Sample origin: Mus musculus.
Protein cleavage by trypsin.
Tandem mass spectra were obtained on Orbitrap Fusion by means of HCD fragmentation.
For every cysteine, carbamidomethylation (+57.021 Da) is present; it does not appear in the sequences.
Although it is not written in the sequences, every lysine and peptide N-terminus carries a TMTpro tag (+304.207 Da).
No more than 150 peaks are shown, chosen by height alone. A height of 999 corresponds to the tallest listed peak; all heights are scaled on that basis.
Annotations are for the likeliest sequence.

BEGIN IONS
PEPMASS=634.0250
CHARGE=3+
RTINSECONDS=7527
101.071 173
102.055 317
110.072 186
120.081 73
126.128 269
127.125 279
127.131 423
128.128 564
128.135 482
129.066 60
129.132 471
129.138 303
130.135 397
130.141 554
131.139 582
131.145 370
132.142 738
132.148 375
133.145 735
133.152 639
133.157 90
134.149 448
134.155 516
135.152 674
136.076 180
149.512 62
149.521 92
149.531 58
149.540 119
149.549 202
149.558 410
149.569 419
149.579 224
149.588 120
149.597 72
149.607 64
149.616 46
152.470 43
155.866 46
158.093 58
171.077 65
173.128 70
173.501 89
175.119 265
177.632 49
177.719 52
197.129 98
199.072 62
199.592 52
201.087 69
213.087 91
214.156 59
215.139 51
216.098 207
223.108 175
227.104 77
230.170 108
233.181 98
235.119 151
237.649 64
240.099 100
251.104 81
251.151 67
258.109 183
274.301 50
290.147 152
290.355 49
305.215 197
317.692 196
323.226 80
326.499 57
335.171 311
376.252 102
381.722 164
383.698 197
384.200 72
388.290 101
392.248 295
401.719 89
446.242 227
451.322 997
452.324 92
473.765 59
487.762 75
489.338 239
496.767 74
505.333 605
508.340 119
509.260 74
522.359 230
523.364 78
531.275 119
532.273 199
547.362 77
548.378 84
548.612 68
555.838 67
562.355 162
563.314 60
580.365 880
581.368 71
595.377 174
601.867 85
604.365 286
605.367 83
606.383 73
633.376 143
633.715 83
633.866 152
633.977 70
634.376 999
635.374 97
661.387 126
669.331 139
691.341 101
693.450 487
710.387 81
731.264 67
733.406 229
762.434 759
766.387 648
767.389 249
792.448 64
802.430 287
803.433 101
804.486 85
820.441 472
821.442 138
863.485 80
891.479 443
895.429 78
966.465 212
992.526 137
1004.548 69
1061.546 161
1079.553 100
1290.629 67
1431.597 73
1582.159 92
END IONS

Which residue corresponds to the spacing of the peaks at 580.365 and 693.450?
Taking the difference yields 113.085, in agreement with leucine or isoleucine (L/I), residue mass 113.084.

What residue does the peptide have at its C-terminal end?
Residue: lysine (K).

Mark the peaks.
Imm-Q	101.071
Imm-E	102.055
reporter ion	126.128
reporter ion	127.125
reporter ion	127.131
reporter ion	128.128
reporter ion	128.135
reporter ion	129.132
reporter ion	129.138
reporter ion	130.135
reporter ion	130.141
reporter ion	131.139
reporter ion	131.145
reporter ion	132.142
reporter ion	132.148
reporter ion	133.145
reporter ion	133.152
reporter ion	133.157
reporter ion	134.149
reporter ion	134.155
reporter ion	135.152
tag ion	305.215
b1	392.248
y1	451.322
y1 isotope	452.324
b2	505.333
y2-H2O	562.355
y2	580.365
y2 isotope	581.368
a3	606.383
y3	693.450
b4	762.434
y4-NH3	804.486
a5	863.485
b5	891.479
b6	992.526
b7-H2O	1061.546
b7	1079.553

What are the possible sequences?
1. SLEQETSQLEK (prob. 99%)
Likely interfering peptide: ALDESLAEPHLEDR/3 at m/z 633.67, with y1 175.119, y2 290.147, b2 489.338, y4 532.273, b3 604.365, y5 669.331, b4 733.406, y6 766.387, b5 820.441, y7 895.429, y8 966.465